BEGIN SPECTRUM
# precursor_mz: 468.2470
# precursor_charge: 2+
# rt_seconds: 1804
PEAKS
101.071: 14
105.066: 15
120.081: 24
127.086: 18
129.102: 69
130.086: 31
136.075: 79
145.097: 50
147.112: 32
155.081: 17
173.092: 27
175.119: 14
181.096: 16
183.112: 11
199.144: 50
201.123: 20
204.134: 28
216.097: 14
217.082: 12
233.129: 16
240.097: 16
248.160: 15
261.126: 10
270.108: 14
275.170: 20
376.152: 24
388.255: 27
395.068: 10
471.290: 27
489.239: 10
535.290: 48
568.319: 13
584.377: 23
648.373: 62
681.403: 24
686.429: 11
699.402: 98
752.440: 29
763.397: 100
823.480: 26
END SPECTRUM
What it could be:
1. ATDIM[+15.9949]LAGK (firm, 99%)
Monoisotopic mass: 934.4794 Da | Precursor mass error: +0.1 ppm | Matched intensity: 61% | Backbone bonds with an ion: 7 of 8 | Precursor neutral mass: 934.479 Da
Assignments: y(7) 763.397 | y(7)-64 699.402 | y(1)-18 129.102 | y(6) 648.373 | a(2) 145.097 | y(5) 535.290 | y(1) 147.112 | y(1)-17 130.086 | y(2) 204.134 | b(2) 173.092 | y(5)-64 471.290 | y(4) 388.255 | int(DIM[+15.9949]) 376.152 | y(6)-64 584.377 | y(3) 275.170 | b(2)-18 155.081 | b(3)-18 270.108 | int(DIM[+15.9949]L) 489.239

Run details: Source organism: Schistosoma mansoni. The sample: material: esophageal fragment of adult worm; time: adult, 45 days after mouse infection. Peptides were generated by digestion with trypsin. Instrument: Q Exactive HF.